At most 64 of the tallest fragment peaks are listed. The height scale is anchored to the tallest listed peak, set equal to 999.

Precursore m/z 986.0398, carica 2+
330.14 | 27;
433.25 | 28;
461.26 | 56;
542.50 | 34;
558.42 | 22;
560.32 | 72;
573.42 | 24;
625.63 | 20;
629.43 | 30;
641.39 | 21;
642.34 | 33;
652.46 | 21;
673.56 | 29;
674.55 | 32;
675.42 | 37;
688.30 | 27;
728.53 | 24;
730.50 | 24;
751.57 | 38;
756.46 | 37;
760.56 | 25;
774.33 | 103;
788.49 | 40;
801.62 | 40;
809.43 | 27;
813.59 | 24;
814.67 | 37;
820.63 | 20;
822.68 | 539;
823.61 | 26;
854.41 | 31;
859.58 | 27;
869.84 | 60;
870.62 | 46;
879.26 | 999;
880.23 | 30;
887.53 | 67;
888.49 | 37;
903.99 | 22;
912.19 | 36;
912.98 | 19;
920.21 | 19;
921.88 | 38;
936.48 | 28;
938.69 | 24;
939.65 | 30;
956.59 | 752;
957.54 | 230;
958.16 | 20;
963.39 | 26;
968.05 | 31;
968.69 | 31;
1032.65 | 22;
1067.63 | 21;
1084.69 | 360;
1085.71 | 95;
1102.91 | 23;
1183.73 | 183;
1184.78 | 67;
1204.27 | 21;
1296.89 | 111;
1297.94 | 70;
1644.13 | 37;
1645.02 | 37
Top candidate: VDIPSYLVKPGQTIGVRE
Chance of being right: 0.99
Modified residues: none; Elemental formula: C89H147N23O27; Error: -9.4 ppm; Explained intensity: 74%; Protein's organism: Bacillus subtilis; Measured neutral mass: 1970.065 Da; Stretches of unproven order: V1-D2, P10-Q12, I14-E18
Peak assignments: 573.42 y5, 674.55 y6, 675.42 b6, 730.50 y13 2+, 760.56 a7, 774.33 y14 2+, 788.49 b7, 822.68 y15 2+, 879.26 y16 2+, 887.53 b8, 888.49 b8 13C, 939.65 y9-NH3, 956.59 y9, 957.54 y9 13C, 1067.63 y10-NH3, 1084.69 y10, 1085.71 y10 13C, 1183.73 y11, 1184.78 y11 13C, 1296.89 y12, 1644.13 y15, 1645.02 y15 13C

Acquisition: Organism of origin: Bacillus subtilis subsp. subtilis str. 168. Sample details: strain: 168 trp+; material: cells (intracellular proteins); extract: Arg-C digest; method: LTQ Orbitrap Elite, CID. The fragmentation method was CID. Fragments were measured at unit resolution, so match them within 0.5 m/z.